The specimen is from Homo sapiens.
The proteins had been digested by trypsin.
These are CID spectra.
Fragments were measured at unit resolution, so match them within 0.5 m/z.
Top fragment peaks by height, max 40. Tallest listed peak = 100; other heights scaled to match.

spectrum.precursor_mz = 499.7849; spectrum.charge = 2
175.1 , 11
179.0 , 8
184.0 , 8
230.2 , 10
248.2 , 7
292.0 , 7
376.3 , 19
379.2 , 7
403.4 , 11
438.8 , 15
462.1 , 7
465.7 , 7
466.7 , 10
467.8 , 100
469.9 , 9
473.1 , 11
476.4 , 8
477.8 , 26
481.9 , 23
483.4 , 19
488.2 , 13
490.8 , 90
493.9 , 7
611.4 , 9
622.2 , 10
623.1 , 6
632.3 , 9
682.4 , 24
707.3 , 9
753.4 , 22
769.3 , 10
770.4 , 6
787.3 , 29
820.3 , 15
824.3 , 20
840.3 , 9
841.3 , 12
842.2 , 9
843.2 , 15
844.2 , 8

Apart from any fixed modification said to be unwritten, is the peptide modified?
Yes, specifically a TMT 6/10/11-plex tag on the N-terminus.

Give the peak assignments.
490.8 = p-H2O++, 682.4 = y6+ or b4+, 753.4 = b5+, 824.3 = b6+, 175.1 = y1+, 611.4 = b3+

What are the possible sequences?
(tmt)-SFFAAAR (prob. 90%)

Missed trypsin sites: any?
Missed sites: 0.

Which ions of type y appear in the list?
y1.